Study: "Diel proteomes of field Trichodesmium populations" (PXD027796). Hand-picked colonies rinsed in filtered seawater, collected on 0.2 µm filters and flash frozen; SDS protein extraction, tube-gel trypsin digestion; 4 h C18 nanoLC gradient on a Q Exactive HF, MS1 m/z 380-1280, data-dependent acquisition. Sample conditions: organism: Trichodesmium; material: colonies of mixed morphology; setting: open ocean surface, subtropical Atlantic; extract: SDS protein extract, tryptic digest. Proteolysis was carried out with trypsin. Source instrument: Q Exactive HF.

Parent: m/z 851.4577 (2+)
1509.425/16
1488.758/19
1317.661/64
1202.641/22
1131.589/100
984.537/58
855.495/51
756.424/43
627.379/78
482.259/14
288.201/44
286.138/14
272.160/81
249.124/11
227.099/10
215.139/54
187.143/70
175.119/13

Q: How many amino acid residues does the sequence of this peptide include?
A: Its length is 15 residues.

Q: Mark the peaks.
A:
175.12	y1
288.20	y2
627.38	y5
756.42	y6
855.50	y7
984.54	y8
1131.59	y9
1202.64	y10
1317.66	y11
215.14	b2
272.16	b3
482.26	b5-H2O
187.14	a2
286.14	internal-GLD

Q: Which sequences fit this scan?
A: TLGLDAFEVEPLELR - 99%

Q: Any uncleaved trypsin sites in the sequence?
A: Zero missed sites.

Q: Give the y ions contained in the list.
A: y1, y2, y5, y6, y7, y8, y9, y10 and y11.

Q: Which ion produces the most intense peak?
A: The ion at m/z 1131.589 is y9, corresponding to the last 9 residues (FEVEPLELR), charge 1+.